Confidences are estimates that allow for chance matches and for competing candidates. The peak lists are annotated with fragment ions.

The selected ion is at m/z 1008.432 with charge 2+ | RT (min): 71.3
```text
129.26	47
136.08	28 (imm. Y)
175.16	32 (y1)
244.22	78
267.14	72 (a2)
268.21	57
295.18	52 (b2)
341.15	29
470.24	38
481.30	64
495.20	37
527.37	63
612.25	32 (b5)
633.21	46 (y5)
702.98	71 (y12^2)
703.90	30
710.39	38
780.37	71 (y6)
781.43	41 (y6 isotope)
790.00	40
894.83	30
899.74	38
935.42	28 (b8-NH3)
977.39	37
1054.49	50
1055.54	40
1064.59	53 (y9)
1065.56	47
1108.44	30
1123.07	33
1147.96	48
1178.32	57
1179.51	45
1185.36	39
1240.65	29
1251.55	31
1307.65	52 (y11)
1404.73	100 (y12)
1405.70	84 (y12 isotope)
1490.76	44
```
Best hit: MYSDDPENGNIFNCIQR - 99%
Modifications: none; Elemental formula: C84H126N24O30S2; Calculated mass: 2014.8513 Da; Bond coverage: 7 of 16; Protein's organism: Xenopus laevis; Order not fixed by the main ion series: M1-Y2, S3-D5, E7-N8, G9-I11, N13-Q16

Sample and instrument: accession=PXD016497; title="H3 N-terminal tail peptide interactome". The sample material stems from Xenopus laevis. Sample conditions: material: egg extract; extract: biotinylated H3.3 N-terminal tail peptide pull-down, streptavidin beads. Proteins were subjected to digestion with trypsin. MS/MS on Orbitrap Fusion, fragmentation by HCD. Fragment masses are of low resolution, good to about 0.5 m/z.